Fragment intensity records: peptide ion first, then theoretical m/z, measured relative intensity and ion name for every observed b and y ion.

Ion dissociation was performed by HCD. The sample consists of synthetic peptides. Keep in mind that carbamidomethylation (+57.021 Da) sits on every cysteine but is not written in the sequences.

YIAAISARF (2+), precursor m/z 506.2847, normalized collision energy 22
166.086 (2) y1
277.155 (32) b2
348.192 (12) b3
368.211 (1) y7(2+)
393.224 (3) y3
419.229 (10) b4
423.745 (1) b8(2+)
424.753 (1) y8(2+)
480.257 (17) y4
532.313 (3) b5
593.341 (18) y5
664.378 (18) y6
735.415 (100) y7
848.499 (3) y8

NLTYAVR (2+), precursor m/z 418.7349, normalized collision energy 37
175.119 (71) y1
228.134 (22) b2
274.187 (15) y2
329.182 (2) b3
345.224 (43) y3
508.288 (61) y4
609.336 (100) y5
722.420 (5) y6

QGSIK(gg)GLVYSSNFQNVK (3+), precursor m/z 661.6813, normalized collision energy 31
147.113 (19) y1
186.087 (9) b2
246.181 (8) y2
273.119 (9) b3
318.179 (1) y5(2+)
360.224 (28) y3
375.201 (1) y6(2+)
386.203 (6) b4
399.727 (5) b7(2+)
418.717 (2) y7(2+)
449.261 (3) b8(2+)
462.233 (3) y8(2+)
488.283 (23) y4
543.764 (7) y9(2+)
593.299 (1) y10(2+)
628.341 (8) b5
635.351 (35) y5
685.363 (5) b6
749.394 (35) y6
798.447 (20) b7
836.426 (66) y7
897.515 (18) b8
899.478 (3) y15(2+)
923.458 (100) y8
1060.579 (2) b9
1086.521 (73) y9
1185.590 (11) y10
1298.674 (1) y11
1355.695 (3) y12

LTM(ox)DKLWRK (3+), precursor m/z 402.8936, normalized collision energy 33
147.113 (11) y1
215.139 (7) b2
301.692 (5) y4(2+)
303.214 (21) y2
365.740 (26) y5(2+)
423.253 (24) y6(2+)
489.293 (78) y3
496.771 (42) y7(2+)
530.784 (1) b8(2+)
547.295 (74) y8(2+)
602.377 (100) y4
605.296 (4) b5
730.472 (40) y5
845.499 (54) y6

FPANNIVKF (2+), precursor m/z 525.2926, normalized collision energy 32
166.086 (16) y1
245.128 (14) b2
294.181 (50) y2
316.166 (4) b3
393.250 (11) y3
403.232 (1) y7(2+)
430.208 (3) b4
442.753 (3) b8(2+)
451.758 (100) y8(2+)
506.334 (2) y4
544.251 (14) b5
620.377 (5) y5
657.336 (18) b6
734.420 (14) y6
756.404 (14) b7
805.457 (37) y7
884.499 (3) b8
902.509 (27) y8

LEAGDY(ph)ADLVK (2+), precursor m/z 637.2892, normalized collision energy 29
147.113 (30) y1
243.134 (82) b2
314.171 (11) b3
480.707 (27) y8(2+)
516.226 (48) y9(2+)
580.747 (7) y10(2+)
960.407 (53) y8
1031.444 (100) y9
1160.487 (5) y10

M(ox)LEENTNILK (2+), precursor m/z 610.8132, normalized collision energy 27
147.113 (19) y1
260.197 (25) y2
261.127 (53) b2
373.281 (5) y3
390.169 (30) b3
480.753 (1) y8(2+)
487.324 (8) y4
519.212 (5) b4
588.372 (12) y5
633.255 (2) b5
702.414 (22) y6
734.303 (2) b6
831.457 (52) y7
848.345 (3) b7
960.500 (100) y8
1073.584 (14) y9

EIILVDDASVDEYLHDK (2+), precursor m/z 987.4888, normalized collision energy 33
147.113 (7) y1
243.134 (100) b2
262.140 (8) y2
356.218 (89) b3
399.199 (45) y3
469.302 (27) b4
512.283 (23) y4
568.370 (4) b5
646.294 (2) y11(2+)
675.346 (14) y5
703.807 (4) y12(2+)
753.341 (3) y13(2+)
804.389 (20) y6
809.883 (2) y14(2+)
866.425 (2) y15(2+)
919.416 (23) y7
1018.484 (11) y8
1105.516 (27) y9
1176.553 (20) y10
1291.580 (17) y11
1406.607 (52) y12
1505.675 (32) y13
1618.760 (12) y14

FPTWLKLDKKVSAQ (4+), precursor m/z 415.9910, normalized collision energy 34
147.076 (100) y1
218.114 (17) y2
245.128 (22) b2
305.146 (5) y3
330.706 (2) y6(2+)
346.176 (7) b3
505.296 (10) y13(3+)
505.629 (10) b13(3+)
508.809 (15) y9(2+)
532.309 (12) y5
565.351 (15) y10(2+)
629.371 (37) b10(2+)
658.390 (15) y11(2+)
660.404 (15) y6
708.914 (20) y12(2+)
722.422 (5) b12(2+)
773.434 (2) b6
775.431 (15) y7
888.515 (15) y8
1016.610 (10) y9

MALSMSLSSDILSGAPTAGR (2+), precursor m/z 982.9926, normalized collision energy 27
175.119 (3) y1
203.085 (14) b2
232.140 (12) y2
316.169 (6) b3
403.201 (7) b4
501.278 (92) y5
572.315 (5) y6
621.273 (5) b6
629.337 (41) y7
716.369 (66) y8
821.390 (10) b8
829.453 (49) y9
942.537 (28) y10
1023.449 (12) b10
1057.564 (22) y11
1136.533 (6) b11
1144.596 (41) y12
1231.628 (100) y13
1344.712 (33) y14
1431.744 (54) y15
1562.784 (20) y16
1649.816 (14) y17

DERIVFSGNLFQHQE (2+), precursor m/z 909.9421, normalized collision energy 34
148.060 (3) y1
245.077 (9) b2
276.119 (23) y2
401.178 (18) b3
413.178 (100) y3
424.219 (1) b7(2+)
452.730 (2) b8(2+)
509.751 (7) b9(2+)
514.262 (7) b4
541.237 (10) y4
566.293 (11) b10(2+)
613.330 (16) b5
639.828 (3) b11(2+)
688.305 (7) y5
760.399 (12) b6
772.386 (13) b13(2+)
787.907 (3) y13(2+)
801.389 (3) y6
836.416 (12) b14(2+)
847.431 (5) b7
852.429 (11) y14(2+)
904.452 (9) b8
915.432 (1) y7
972.453 (2) y8
1018.495 (36) b9
1059.485 (5) y9
1131.579 (26) b10
1206.554 (3) y10
1278.648 (22) b11
1305.622 (1) y11
1406.706 (18) b12